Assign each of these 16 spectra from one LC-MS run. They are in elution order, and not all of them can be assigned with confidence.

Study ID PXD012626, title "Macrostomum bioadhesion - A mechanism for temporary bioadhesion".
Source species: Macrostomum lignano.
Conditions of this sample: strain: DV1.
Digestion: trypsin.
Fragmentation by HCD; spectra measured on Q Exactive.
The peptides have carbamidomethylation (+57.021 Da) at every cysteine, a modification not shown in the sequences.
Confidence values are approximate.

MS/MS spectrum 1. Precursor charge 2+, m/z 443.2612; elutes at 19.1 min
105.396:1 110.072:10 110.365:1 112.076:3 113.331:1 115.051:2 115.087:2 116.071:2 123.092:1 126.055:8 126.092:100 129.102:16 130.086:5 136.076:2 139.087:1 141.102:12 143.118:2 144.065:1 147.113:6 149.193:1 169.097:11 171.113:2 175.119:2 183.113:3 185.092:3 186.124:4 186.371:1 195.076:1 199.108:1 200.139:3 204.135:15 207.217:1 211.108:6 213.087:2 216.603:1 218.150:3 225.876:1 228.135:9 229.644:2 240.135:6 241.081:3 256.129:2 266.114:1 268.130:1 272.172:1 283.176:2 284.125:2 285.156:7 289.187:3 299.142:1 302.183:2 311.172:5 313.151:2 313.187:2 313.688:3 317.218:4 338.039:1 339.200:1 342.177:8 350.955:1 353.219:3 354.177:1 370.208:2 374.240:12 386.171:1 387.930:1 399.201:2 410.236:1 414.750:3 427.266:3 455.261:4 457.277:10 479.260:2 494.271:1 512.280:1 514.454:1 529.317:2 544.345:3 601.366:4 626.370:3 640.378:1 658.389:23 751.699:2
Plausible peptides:
#1 GGLGGGRRR (highly likely, 85%)
Measured neutral mass: 884.508 Da | Residues whose order the peaks leave open: none
Labelled peaks:
b2 115.051
y1 175.119
a3 200.139
b3 228.135
b4 285.156
b5 342.177
b6 399.201
y8(2+) 414.750
y4 544.345
y5 601.366
y6 658.389

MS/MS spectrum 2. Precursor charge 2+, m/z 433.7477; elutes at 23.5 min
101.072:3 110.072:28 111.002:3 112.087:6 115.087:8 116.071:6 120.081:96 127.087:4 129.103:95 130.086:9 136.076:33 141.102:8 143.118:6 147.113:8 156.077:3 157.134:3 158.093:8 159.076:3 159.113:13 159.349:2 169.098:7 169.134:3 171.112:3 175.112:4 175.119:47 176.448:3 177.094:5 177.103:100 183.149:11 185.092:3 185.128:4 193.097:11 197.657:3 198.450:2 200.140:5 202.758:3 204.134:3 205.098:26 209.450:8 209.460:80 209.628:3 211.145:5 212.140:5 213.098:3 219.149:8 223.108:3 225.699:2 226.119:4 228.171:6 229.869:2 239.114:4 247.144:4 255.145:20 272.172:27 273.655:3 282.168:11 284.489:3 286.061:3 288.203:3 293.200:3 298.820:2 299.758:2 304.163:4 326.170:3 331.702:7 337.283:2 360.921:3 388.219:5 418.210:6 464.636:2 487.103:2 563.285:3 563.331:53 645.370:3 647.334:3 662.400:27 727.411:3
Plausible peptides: not identified
Measured neutral mass: 865.481 Da

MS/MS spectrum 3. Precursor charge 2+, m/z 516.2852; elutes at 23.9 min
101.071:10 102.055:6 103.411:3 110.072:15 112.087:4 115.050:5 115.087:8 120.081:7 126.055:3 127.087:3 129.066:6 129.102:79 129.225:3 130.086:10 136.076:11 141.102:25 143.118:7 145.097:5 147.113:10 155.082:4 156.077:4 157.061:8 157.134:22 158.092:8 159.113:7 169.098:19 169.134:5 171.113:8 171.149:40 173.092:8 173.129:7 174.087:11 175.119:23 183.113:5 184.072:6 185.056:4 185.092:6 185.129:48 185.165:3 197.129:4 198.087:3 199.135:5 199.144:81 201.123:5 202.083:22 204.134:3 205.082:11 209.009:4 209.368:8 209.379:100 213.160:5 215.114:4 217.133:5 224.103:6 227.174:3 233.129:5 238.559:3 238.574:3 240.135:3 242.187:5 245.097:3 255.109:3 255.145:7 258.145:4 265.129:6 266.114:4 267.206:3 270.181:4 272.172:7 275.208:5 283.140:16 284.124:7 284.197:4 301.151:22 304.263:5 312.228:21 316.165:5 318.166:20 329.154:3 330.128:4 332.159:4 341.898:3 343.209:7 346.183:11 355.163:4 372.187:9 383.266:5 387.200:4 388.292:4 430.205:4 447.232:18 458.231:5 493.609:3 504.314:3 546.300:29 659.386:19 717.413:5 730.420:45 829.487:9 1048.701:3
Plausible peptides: unknown
Measured neutral mass: 1030.556 Da

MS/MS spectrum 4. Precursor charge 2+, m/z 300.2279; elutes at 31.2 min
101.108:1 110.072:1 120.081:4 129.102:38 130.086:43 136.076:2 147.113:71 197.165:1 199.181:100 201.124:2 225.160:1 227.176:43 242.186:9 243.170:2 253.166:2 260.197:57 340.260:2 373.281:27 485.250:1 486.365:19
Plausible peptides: no reliable match
Measured neutral mass: 598.441 Da

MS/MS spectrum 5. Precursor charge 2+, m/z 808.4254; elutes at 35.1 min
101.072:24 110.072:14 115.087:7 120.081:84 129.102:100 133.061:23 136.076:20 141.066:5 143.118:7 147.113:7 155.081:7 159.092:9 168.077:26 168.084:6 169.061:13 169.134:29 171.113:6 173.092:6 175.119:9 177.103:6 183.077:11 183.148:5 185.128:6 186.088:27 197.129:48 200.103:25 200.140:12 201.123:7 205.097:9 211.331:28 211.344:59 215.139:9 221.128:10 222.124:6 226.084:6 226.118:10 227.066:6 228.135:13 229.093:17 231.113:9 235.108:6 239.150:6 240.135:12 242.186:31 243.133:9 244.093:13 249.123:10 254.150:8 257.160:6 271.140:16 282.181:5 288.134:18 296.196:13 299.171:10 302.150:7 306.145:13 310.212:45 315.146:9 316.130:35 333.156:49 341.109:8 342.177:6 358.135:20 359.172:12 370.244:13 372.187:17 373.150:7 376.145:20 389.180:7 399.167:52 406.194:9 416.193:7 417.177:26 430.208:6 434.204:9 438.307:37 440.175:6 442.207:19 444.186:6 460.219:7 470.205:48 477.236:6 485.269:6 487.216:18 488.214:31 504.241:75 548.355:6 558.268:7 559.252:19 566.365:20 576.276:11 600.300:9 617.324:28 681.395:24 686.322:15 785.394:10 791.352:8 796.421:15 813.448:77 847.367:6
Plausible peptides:
#1 QGFTAAQVPVIKQDN (almost certain, 99%)
Measured neutral mass: 1614.836 Da | Residues whose order the peaks leave open: Q1-G2, Q7-V8, P9-V10, Q13-D14
Labelled peaks:
a1 101.072
immonium F 120.081
y1 133.061
b2-18 168.077
b2-17 169.061
b2 186.088
int. AAQ 271.140
int. GFT-18 288.134
int. VPV 296.196
int. AQV 299.171
int. GFT 306.145
int. PVI 310.212
b3-18 315.146
b3-17 316.130
b3 333.156
y3-18 358.135
int. IKQ 370.244
int. KQD 372.187
y3 376.145
b4-18 416.193
b4-17 417.177
b4 434.204
int. PVIK 438.307
int. IKQD 485.269
y4-17 487.216
b5-17 488.214
y4 504.241
b6-18 558.268
b6-17 559.252
int. PVIKQ 566.365
b6 576.276
y5-17 600.300
y5 617.324
int. PVIKQD 681.395
b7-18 686.322
b8-18 785.394
y7-17 796.421
y7 813.448

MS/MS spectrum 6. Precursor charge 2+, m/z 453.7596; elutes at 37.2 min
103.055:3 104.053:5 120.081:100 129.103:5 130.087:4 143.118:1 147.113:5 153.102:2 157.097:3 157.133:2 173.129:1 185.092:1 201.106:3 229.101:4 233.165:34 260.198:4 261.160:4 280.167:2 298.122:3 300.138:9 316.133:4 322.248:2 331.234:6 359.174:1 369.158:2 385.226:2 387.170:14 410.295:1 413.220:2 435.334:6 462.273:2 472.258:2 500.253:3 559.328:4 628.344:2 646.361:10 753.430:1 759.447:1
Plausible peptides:
#1 FLSPMAIK (almost certain, 99%)
Measured neutral mass: 905.505 Da | Residues whose order the peaks leave open: none
Labelled peaks:
immonium M 104.053
immonium F 120.081
y1-18 129.103
y1-17 130.087
y1 147.113
int. SP-28 157.097
int. SP 185.092
int. PM-28 201.106
int. PM 229.101
a2 233.165
y2 260.198
b2 261.160
y5(2+) 280.167
int. SPM-18 298.122
int. PMA 300.138
int. SPM 316.133
y3 331.234
int. SPMA 387.170
int. PMAI 413.220
y4 462.273
y5 559.328
y6-18 628.344
y6 646.361
y7 759.447

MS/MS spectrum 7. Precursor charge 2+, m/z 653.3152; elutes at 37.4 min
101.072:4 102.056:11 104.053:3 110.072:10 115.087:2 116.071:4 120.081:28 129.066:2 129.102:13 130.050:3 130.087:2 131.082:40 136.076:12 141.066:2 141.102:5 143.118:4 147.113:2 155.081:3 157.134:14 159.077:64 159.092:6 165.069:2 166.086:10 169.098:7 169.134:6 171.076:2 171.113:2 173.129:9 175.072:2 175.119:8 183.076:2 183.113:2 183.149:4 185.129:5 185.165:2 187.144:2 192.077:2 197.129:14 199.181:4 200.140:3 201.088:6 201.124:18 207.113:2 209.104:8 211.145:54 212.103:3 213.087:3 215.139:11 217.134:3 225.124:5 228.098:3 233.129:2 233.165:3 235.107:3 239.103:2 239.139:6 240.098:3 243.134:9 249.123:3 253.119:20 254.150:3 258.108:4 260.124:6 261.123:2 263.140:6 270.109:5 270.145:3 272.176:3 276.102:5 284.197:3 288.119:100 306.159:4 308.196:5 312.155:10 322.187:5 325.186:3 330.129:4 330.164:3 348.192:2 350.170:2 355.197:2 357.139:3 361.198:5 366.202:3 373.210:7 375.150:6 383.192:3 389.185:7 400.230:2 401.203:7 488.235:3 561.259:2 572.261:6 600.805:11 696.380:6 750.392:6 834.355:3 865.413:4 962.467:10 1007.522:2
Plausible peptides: unknown
Measured neutral mass: 1304.616 Da

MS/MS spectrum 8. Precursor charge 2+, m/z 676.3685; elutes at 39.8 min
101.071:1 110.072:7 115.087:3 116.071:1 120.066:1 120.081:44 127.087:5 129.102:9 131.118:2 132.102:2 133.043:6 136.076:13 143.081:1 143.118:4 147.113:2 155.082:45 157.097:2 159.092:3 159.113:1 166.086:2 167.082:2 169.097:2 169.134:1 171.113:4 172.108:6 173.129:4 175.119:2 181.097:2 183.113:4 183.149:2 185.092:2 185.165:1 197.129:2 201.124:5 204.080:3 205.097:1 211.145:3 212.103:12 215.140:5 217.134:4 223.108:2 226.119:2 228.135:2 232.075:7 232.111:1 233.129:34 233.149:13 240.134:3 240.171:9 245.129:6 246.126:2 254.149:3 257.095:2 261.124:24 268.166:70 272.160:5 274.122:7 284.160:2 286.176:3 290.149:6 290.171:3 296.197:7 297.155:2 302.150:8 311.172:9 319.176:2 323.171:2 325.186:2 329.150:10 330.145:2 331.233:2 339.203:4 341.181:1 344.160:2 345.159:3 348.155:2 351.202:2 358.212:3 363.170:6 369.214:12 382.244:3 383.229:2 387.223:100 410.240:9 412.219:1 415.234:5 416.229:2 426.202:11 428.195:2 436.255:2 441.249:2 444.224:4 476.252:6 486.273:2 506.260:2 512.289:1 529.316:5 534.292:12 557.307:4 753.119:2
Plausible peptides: no peptide assigned
Measured neutral mass: 1350.722 Da

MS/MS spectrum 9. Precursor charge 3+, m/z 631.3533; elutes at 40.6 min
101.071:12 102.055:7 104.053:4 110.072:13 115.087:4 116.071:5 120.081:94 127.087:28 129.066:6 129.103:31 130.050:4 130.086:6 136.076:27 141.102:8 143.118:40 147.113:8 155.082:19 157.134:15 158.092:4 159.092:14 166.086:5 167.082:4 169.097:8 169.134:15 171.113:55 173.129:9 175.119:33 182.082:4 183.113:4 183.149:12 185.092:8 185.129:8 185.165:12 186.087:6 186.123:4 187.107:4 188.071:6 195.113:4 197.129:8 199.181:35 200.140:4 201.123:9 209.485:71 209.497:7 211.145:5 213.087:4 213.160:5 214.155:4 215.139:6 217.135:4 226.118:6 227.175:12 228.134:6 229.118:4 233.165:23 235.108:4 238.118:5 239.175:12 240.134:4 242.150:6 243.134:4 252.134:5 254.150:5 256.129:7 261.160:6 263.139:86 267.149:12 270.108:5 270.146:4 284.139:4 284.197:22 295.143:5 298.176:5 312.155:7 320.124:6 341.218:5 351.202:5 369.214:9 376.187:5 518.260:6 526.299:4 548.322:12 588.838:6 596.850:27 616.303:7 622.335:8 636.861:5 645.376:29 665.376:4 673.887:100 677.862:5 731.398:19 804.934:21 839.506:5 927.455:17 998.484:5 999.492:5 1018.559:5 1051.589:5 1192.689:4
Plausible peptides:
#1 VALFDGPPPVGGAGLVNRR (highly likely, 90%)
Measured neutral mass: 1891.038 Da | Residues whose order the peaks leave open: V1-A2, P9-R18
Labelled peaks:
immonium F 120.081
a2 143.118
y1-17 158.092
b2 171.113
y1 175.119
int. GGA 186.087
int. AGL 242.150
int. GPP 252.134
int. PVG 254.150
int. DGP 270.108
b3 284.197
int. FDG 320.124
int. AGLV 341.218
int. PPVG 351.202
int. LFD 376.187
y11(2+) 548.322
y12(2+) 596.850
y13-17(2+) 636.861
y13(2+) 645.376
y14-17(2+) 665.376
y14(2+) 673.887
y15(2+) 731.398
y16(2+) 804.934
y12 1192.689

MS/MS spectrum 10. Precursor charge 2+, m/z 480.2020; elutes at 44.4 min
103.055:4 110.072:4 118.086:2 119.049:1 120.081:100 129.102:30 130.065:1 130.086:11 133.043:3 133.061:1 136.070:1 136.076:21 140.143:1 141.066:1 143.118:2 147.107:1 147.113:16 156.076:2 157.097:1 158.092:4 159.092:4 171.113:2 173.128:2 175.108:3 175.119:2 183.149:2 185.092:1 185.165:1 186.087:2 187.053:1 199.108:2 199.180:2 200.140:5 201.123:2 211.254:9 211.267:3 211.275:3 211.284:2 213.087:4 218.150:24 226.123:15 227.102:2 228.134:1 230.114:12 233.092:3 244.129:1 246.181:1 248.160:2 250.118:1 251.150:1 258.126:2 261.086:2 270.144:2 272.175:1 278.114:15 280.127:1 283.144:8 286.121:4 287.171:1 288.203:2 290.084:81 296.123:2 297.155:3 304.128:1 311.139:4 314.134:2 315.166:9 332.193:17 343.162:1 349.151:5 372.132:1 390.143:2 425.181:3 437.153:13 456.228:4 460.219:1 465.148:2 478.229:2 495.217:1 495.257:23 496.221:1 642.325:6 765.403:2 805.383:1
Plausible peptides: unidentified
Measured neutral mass: 958.389 Da

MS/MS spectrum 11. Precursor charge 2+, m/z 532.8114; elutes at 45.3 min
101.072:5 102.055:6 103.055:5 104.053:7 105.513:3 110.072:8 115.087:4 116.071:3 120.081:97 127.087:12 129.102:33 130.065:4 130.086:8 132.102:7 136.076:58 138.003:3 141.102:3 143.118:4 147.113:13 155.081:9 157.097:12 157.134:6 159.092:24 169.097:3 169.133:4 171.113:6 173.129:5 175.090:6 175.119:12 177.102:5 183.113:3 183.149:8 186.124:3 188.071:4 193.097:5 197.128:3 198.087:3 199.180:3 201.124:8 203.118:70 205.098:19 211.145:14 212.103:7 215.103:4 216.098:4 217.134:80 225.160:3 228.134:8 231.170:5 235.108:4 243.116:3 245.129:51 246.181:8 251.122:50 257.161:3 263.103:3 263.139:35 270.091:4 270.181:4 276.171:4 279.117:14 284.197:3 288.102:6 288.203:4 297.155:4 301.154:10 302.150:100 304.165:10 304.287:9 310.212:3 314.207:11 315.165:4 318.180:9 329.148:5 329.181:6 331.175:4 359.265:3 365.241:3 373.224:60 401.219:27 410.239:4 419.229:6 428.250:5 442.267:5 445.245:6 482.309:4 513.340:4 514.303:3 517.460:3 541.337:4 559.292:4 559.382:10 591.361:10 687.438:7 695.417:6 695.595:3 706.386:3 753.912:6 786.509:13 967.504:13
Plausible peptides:
#1 FMVQSLLVK (highly likely, 85%)
Measured neutral mass: 1063.608 Da | Residues whose order the peaks leave open: F1-M2, S5-L6
Labelled peaks:
immonium Q 101.072
immonium M 104.053
immonium F 120.081
y1-18 129.102
y1-17 130.086
y1 147.113
y2 246.181
a2 251.122
b2 279.117
y3 359.265
y5 559.382
y6 687.438
y7 786.509

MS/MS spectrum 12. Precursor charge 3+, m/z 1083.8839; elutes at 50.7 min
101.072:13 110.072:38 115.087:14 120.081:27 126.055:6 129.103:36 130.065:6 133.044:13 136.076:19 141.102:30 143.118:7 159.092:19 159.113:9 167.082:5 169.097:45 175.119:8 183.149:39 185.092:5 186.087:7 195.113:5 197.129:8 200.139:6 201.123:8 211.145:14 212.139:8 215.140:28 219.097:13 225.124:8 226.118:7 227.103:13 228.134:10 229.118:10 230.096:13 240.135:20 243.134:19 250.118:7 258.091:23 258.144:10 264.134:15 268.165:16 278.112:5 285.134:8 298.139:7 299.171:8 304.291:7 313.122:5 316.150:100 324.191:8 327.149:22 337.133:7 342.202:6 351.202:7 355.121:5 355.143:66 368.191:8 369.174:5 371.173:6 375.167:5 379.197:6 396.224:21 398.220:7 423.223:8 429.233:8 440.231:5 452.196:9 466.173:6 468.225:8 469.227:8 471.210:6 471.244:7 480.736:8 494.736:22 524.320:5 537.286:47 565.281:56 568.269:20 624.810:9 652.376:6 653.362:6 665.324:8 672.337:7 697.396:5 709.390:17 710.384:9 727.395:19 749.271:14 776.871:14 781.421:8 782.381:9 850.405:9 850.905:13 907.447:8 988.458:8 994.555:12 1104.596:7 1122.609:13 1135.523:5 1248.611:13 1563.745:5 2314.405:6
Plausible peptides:
#1 ELVEKQPAVQPPCPIPPEVNQWHFIPAE (highly likely, 90%)
Measured neutral mass: 3248.630 Da | Residues whose order the peaks leave open: E1-L2, K5-Q6, P7-V9, P11-I15, P16-F24, A27-E28
Labelled peaks:
immonium Q 101.072
immonium H 110.072
immonium F 120.081
immonium C(cam) 133.044
immonium W 159.092
a2 215.140
y2 219.097
b2-18 225.124
b2 243.134
int. PAV 268.165
y3-18 298.139
int. AVQ 299.171
y3 316.150
b3-18 324.191
b3 342.202
int. PPC 355.143
int. CPI 371.173
int. QPAV 396.224
int. HFI 398.220
int. PPEV 423.223
y4 429.233
int. PPCP 452.196
int. PCPI 468.225
int. WHF 471.210
b4 471.244
int. PPCPI 565.281
int. PEVNQ 568.269
int. PPEVNQ 665.324
b6-18 709.390
b6 727.395
y13(2+) 782.381
b9 994.555
b10-18 1104.596
b10 1122.609
y13 1563.745

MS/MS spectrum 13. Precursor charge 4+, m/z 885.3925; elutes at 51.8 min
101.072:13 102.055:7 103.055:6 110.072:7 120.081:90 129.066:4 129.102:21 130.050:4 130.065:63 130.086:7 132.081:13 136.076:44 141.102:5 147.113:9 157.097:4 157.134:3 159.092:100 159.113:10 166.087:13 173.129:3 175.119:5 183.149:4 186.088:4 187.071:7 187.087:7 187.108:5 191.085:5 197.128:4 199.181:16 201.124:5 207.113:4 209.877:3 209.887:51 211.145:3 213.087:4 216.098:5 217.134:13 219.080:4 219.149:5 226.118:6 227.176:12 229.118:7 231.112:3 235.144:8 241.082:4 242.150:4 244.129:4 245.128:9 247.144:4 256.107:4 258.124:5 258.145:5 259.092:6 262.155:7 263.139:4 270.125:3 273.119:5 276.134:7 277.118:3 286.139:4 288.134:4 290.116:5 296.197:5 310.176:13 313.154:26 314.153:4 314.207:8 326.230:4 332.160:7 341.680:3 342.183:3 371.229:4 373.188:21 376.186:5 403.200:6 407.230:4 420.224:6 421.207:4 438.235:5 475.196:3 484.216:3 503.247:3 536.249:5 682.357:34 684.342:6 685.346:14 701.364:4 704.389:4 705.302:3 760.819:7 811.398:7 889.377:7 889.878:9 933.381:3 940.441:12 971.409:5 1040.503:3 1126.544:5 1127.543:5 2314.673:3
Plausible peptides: no confident match
Measured neutral mass: 3537.541 Da

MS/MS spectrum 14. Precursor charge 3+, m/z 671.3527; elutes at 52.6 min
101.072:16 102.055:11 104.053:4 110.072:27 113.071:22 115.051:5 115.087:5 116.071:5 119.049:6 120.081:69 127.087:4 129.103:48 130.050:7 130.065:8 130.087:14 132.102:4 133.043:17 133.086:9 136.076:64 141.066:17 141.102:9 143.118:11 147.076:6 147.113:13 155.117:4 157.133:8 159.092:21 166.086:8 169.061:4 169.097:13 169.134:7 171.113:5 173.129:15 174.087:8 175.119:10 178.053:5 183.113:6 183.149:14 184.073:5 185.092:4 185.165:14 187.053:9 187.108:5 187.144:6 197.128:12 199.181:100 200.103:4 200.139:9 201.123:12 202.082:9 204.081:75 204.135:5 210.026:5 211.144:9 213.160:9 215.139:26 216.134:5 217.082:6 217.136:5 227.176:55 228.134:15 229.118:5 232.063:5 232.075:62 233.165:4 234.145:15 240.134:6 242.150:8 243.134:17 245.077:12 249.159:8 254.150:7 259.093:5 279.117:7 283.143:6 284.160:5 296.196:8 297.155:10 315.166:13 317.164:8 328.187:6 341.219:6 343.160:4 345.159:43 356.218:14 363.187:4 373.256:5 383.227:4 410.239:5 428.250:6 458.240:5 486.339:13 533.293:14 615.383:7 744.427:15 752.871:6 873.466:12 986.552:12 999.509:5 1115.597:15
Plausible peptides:
#1 CAILINSLQDTLHGIESK (highly likely, 90%)
Measured neutral mass: 2011.036 Da | Residues whose order the peaks leave open: C1-A2, I5-Q9, D10-H13, G14-I15
Labelled peaks:
immonium Q 101.072
immonium E 102.055
immonium H 110.072
y1-18 129.103
y1-17 130.087
a1 133.043
y1 147.113
a2 204.081
y2-18 216.134
b2 232.075
y2 234.145
int. INS-18 297.155
int. INS 315.166
a3 317.164
int. LIN 341.219
b3 345.159
y3 363.187
int. LINS 428.250
b4 458.240
y5 533.293
y9 999.509

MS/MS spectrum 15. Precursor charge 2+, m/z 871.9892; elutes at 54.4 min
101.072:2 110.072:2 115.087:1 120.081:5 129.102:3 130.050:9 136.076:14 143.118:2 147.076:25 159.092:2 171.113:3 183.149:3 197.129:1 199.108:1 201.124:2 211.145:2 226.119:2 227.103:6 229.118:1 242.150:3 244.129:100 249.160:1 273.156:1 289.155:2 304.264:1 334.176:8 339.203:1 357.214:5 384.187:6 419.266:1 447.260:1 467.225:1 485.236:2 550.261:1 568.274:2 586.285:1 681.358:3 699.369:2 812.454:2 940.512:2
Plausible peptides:
#1 VAYLPTGQTTLLQLPQ (more likely than not, 80%)
Measured neutral mass: 1741.964 Da
Labelled peaks:
immonium Q 101.072
y1-17 130.050
immonium Y 136.076
a2 143.118
y1 147.076
b2 171.113
int. LP-28 183.149
int. PT 199.108
int. LP 211.145
y2-18 226.119
y2-17 227.103
int. LQ 242.150
y2 244.129
b3 334.176
y3-18 339.203
y3 357.214
int. PTGQ 384.187
a4 419.266
b4 447.260
int. PTGQT 485.236
int. PTGQTT 586.285

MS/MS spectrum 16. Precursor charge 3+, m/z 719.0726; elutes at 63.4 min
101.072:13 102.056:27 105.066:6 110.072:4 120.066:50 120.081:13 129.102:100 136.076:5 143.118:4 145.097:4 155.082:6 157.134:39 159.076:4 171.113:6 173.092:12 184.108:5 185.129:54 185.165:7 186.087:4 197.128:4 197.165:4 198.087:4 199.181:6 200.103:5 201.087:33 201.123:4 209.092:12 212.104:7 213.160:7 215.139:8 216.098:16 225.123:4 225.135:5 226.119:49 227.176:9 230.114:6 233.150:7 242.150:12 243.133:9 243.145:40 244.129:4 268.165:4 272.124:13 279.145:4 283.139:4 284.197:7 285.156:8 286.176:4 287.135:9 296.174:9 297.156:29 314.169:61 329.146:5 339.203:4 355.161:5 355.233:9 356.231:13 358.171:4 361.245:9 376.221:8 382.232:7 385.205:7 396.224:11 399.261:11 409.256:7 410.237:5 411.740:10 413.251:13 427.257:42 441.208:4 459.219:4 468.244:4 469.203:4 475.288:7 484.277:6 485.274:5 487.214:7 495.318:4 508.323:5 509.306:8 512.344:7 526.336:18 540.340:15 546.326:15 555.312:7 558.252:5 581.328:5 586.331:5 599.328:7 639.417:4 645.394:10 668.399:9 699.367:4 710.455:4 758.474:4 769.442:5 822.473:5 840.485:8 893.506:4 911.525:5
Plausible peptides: unidentified
Measured neutral mass: 2154.196 Da